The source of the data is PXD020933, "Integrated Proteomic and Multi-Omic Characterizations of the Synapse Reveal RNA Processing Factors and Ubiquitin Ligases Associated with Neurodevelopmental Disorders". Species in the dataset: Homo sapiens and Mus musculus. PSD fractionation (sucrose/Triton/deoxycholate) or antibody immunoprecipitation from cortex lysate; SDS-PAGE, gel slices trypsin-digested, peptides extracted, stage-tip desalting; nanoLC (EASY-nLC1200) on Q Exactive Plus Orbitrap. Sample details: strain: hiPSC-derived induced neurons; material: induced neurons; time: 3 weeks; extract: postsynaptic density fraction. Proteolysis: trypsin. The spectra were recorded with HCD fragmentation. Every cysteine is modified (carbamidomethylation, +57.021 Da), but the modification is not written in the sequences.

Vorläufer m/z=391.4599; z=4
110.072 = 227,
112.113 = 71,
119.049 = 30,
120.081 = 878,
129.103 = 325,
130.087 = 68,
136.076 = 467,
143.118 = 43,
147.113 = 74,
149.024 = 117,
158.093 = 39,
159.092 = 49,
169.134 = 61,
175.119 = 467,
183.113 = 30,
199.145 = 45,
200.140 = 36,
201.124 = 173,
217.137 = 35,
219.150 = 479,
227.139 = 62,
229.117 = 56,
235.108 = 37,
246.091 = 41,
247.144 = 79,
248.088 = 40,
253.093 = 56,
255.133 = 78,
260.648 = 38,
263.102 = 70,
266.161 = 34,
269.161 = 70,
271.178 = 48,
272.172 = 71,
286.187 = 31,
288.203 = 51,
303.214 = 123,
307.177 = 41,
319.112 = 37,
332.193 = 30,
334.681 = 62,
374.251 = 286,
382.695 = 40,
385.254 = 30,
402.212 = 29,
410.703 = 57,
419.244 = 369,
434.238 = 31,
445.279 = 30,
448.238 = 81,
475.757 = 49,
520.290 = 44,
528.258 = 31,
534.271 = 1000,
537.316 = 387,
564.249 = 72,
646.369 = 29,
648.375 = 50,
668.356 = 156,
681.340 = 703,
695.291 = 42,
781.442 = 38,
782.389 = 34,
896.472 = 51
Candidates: {"[+26.0157]-LDHKFDLMYAKR": "70%"}
Peaks accounted for: imm(H) = 110.072, a1 = 112.113, imm(F) = 120.081, imm(Y) = 136.076, y1-17 = 158.093, y1 = 175.119, int AK = 200.140, int DL-28 = 201.124, a2 = 227.139, int DL = 229.117, int YA = 235.108, int DH = 253.093, b2 = 255.133, b4^2+ = 260.648, int FD = 263.102, int HK = 266.161, y4^2+ = 269.161, y2-17 = 286.187, y2 = 303.214, y5^2+ = 334.681, y3 = 374.251, b6-18^2+ = 382.695, b7^2+ = 448.238, b4 = 520.290, int DHKF = 528.258, y4 = 537.316, y5 = 668.356, y6 = 781.442, b6 = 782.389, y7 = 896.472